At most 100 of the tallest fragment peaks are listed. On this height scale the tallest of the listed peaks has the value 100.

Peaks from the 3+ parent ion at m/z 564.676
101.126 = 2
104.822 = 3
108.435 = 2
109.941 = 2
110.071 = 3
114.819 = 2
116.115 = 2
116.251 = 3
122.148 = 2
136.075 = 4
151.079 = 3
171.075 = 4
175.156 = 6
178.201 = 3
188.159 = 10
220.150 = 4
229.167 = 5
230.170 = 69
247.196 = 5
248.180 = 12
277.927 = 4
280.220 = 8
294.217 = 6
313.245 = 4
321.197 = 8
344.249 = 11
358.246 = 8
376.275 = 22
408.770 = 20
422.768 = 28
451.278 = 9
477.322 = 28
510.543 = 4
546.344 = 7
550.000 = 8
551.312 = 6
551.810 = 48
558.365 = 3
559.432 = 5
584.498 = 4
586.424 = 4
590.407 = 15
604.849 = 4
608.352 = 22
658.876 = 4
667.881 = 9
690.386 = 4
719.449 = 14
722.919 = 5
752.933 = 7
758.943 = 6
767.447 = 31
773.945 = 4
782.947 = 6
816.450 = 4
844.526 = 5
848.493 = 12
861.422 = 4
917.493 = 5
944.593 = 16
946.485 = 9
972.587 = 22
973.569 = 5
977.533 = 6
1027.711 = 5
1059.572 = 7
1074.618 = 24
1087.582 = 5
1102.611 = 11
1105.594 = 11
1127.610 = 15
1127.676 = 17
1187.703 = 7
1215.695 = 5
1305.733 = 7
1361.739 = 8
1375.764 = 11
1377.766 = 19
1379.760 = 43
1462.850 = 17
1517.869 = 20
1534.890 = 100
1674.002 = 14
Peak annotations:
| m/z | ion |
|---|---|
| 376.275 | y1 +K(tmt) |
| 477.322 | y2 +T |
| 590.407 | y3 +L |
| 719.449 | y4 +E |
| 848.493 | y5 +E |
| 977.533 | y6 +E |
| 1105.594 | y7 +Q |
| 294.217 | b1 2+ +(tmt)-K(tmt) |
| 358.246 | b2 2+ +Q |
| 844.526 | b3 +E |
| 422.768 | b3 2+ |
| 973.569 | b4 +E |
| 1102.611 | b5 +E |
| 551.810 | b5 2+ |
| 1215.695 | b6 +L |
| 608.352 | b6 2+ |
| 658.876 | b7 2+ +T |
| 1087.582 | y7-H2O |
| 559.432 | a1 |
| 1074.618 | a5 |
| 1187.703 | a6 |
| 230.170 | cleaved tag |
Possible identities:
#1 (tmt)-K(tmt)QEEELTK(tmt) (confidence 99%)
Mods: a TMT 6/10/11-plex tag on the N-terminus, a TMT 6/10/11-plex tag on K1 and a TMT 6/10/11-plex tag on K8; Chemical formula: C66[13C]12H133N14[15N]3O23; Calculated monoisotopic mass: 1691.0074 Da; Cleavages seen: 7 of 7; Measured neutral mass: 1691.006 Da; Order taken from the database: none

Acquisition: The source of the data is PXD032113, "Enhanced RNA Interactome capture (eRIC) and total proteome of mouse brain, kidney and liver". Species of origin: Mus musculus. The sample: strain: C57BL/6J; genotype: wild type. Proteins were cut into peptides with trypsin. MS used: Orbitrap Fusion Lumos.